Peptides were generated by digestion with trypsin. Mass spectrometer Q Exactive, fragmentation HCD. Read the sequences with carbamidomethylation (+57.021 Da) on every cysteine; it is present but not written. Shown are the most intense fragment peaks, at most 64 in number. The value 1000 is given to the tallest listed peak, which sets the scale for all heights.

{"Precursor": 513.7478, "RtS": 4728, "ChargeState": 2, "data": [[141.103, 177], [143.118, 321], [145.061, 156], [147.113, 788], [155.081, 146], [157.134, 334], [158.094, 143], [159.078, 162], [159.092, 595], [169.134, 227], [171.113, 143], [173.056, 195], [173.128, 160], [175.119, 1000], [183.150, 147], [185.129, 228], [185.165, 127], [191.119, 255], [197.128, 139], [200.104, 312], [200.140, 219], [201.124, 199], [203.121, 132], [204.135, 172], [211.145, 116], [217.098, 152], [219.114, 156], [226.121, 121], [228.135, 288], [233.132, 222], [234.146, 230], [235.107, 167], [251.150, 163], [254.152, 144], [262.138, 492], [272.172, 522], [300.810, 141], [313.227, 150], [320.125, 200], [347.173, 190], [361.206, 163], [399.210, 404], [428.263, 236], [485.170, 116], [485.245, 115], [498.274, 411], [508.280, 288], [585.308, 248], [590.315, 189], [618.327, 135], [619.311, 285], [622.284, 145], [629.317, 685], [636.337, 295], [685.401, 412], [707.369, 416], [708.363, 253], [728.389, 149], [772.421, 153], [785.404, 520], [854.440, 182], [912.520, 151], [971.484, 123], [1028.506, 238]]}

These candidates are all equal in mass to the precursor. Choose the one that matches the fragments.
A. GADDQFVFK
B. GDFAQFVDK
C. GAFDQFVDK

Pick B, GDFAQFVDK. Number of matched b and y ions: 2 for A, 10 for B and 6 for C.

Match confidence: confident
Fragment assignments:
- 147.113: y1 +K
- 262.138: y2 +D
- 361.206: y3 +V
- 508.280: y4 +F
- 636.337: y5 +Q
- 707.369: y6 +A
- 854.440: y7 +F
- 485.245: y8++ +D
- 173.056: b2 +GD
- 320.125: b3 +F
- 618.327: y5-H2O
- 619.311: y5-NH3
- 145.061: a2
- 347.173: int FAQ